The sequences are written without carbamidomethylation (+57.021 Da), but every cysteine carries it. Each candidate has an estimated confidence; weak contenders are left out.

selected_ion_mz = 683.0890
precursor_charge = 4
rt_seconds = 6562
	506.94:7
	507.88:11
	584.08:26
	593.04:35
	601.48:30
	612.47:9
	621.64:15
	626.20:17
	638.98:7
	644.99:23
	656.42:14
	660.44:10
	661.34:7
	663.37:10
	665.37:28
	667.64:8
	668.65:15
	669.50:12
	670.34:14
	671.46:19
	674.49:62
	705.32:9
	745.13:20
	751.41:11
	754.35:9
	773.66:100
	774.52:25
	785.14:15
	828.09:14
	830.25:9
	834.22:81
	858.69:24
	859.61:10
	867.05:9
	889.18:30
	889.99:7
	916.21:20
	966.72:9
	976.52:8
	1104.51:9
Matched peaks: y9 2+ 506.94, y13 2+ 745.13, y14 2+ +G 773.66, y15 2+ +L 830.25, y16 2+ +G 858.69, y17 2+ +D 916.21, y18 2+ +T 966.72, b5 670.34, b8 2+ +QTD 507.88, b10 2+ +GL 593.04, y11 2+ or y18 3+ 644.99
Shortlist:
  WRDPDQTDGLGLSYLSSHIANVER | 90%
Calculated monoisotopic mass: 2728.3205 Da
Mass error: +2.3 ppm
Intensity explained: 34%
Bond coverage: 8 of 23
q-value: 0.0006
From protein: Gelsolin (GSN, P06396)
Residues: 396-419
Organism: Homo sapiens
Neutral mass: 2728.327 Da
Order not fixed by the main ion series: W1-D5, L12-L15, S16-R24

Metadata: Organism of origin: Homo sapiens. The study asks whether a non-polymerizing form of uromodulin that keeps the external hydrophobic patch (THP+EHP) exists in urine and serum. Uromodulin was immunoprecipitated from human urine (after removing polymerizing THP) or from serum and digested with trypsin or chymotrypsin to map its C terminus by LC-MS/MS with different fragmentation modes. Conditions of this sample: method: Orbitrap Fusion Lumos, trypsin digest, CID. Digestion protease: trypsin. Peptides were fragmented with CID. Fragment tolerance: 0.5 m/z.